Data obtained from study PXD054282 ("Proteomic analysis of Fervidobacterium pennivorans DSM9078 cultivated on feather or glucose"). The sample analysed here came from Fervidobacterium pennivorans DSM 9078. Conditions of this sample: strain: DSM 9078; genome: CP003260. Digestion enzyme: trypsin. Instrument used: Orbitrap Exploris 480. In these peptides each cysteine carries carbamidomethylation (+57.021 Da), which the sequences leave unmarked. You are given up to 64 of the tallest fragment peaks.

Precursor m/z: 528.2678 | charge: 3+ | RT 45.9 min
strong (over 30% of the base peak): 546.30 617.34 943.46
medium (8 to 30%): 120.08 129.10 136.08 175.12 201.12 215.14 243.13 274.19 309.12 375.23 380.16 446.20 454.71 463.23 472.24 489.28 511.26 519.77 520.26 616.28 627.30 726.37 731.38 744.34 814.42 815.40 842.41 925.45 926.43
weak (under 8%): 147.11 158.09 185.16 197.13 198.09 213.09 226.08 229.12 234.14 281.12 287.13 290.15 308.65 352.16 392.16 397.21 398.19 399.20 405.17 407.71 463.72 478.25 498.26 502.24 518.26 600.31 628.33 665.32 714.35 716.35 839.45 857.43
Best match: VRDMNQLVETYSK
Confidence: 99%
Alternatives: -
Modifications: none | Chemical formula: C67H111N19O23S | Monoisotopic mass: 1581.7821 Da | Precursor mass error: -0.3 ppm | Intensity explained: 20% | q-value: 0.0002 | Protein match: Transcriptional regulator (Ferpe_0965, H9UC32) | Residues: 148-160 | Species: Fervidobacterium pennivorans | Precursor neutral mass: 1581.782 Da
Fragment ions: b2-NH3²⁺ at 120.08, y1-H2O at 129.10, Y immonium at 136.08, y1 at 147.11, y2 at 234.14, b5²⁺ at 308.65, y3 at 397.21, y4 at 498.26, b4 at 502.24, b5 at 616.28, y5 at 627.30, a6 at 716.35, y6 at 726.37, b6 at 744.34, y7 at 839.45, b7 at 857.43